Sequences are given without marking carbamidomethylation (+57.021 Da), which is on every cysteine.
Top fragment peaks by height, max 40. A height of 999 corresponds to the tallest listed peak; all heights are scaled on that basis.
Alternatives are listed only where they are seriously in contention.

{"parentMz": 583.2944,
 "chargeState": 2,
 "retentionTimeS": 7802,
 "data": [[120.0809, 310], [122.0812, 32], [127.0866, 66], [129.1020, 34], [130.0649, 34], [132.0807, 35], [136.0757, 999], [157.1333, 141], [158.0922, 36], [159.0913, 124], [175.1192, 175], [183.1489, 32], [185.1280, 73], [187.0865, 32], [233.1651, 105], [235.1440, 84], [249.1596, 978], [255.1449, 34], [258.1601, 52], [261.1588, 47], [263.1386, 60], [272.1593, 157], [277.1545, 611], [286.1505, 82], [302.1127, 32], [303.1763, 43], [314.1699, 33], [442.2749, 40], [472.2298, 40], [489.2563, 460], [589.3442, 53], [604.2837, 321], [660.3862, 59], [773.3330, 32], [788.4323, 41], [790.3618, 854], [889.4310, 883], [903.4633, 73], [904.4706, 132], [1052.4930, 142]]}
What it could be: {"LYVWDWQR": "confident"}
PTMs: none; Theoretical neutral mass: 1164.5716 Da; Mass error: +2.2 ppm; Species: Homo sapiens
Ion assignments: 136.08 is imm Y | 158.09 is y1-NH3 | 159.09 is imm W | 175.12 is y1 | 235.14 is int. YV-CO | 249.16 is a2 | 263.14 is int. YV | 277.15 is b2 | 286.15 is y2-NH3 | 302.11 is int. WD | 303.18 is y2 | 472.23 is y3-NH3 | 489.26 is y3 | 604.28 is y4 | 773.33 is y5-NH3 | 790.36 is y5 | 889.43 is y6 | 1052.49 is y7

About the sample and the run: The sample material stems from Homo sapiens. Experimental condition: method: Q Exactive, LC-MS/MS. Fragmentation was carried out by HCD.